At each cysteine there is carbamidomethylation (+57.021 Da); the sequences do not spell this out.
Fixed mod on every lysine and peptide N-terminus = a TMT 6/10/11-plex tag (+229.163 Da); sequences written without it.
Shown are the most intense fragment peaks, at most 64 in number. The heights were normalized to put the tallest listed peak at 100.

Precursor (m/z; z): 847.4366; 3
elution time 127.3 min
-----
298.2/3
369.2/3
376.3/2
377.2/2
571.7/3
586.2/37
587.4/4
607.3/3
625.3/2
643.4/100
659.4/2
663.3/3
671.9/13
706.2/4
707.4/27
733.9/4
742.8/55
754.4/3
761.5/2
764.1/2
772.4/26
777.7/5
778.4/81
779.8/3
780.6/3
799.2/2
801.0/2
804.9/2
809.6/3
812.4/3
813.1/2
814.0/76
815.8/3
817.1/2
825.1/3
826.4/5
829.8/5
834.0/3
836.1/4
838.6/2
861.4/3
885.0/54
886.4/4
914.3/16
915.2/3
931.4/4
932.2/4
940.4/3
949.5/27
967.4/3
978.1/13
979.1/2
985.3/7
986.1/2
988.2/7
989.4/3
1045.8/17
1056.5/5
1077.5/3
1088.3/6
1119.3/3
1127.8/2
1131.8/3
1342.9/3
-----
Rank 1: FLAEAGLNPAEAAAAAAEGPQGER, 0.99
Modified residues: only the fixed ones | Calculated mass: 2539.2870 Da | Precursor error: +0.4 ppm | Bonds covered: 12 of 23 | Source protein: Branchpoint-bridging protein (PAPYR_5685, A0ABQ8UJA9) | Protein positions: 349-372 | Observed mass: 2539.288 Da
Fragment ions:
-----
298.2/3 (?)
369.2/3 (?)
376.3/2 (?)
377.2/2 (b1)
571.7/3 (?)
586.2/37 (y5)
587.4/4 (y5+i)
607.3/3 (?)
625.3/2 (y6-H2O)
643.4/100 (y6)
659.4/2 (?)
663.3/3 (?)
671.9/13 (b11^2)
706.2/4 (?)
707.4/27 (b12^2)
733.9/4 (?)
742.8/55 (b13^2)
754.4/3 (y7-H2O)
761.5/2 (b5)
764.1/2 (?)
772.4/26 (y7)
777.7/5 (?)
778.4/81 (b14^2)
779.8/3 (?)
780.6/3 (?)
799.2/2 (?)
801.0/2 (?)
804.9/2 (?)
809.6/3 (?)
812.4/3 (?)
813.1/2 (?)
814.0/76 (b15^2)
815.8/3 (?)
817.1/2 (?)
825.1/3 (?)
826.4/5 (y8-NH3)
829.8/5 (?)
834.0/3 (?)
836.1/4 (?)
838.6/2 (?)
861.4/3 (?)
885.0/54 (b17^2)
886.4/4 (?)
914.3/16 (y9)
915.2/3 (y9+i)
931.4/4 (b7)
932.2/4 (?)
940.4/3 (?)
949.5/27 (b18^2)
967.4/3 (?)
978.1/13 (b19^2)
979.1/2 (?)
985.3/7 (y10)
986.1/2 (?)
988.2/7 (?)
989.4/3 (?)
1045.8/17 (b8)
1056.5/5 (y11)
1077.5/3 (?)
1088.3/6 (?)
1119.3/3 (?)
1127.8/2 (?)
1131.8/3 (?)
1342.9/3 (b11)
-----

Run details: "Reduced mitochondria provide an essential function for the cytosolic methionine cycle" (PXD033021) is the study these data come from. The analysed material came from Paratrimastix pyriformis. The sample: material: cells; tmt channels: differential centrifugation subcellular fractions (LOPIT). Protease for the digest: trypsin. Acquisition details: instrument Orbitrap Fusion, fragmentation CID. Low-resolution MS/MS; allow 0.5 m/z on fragment masses.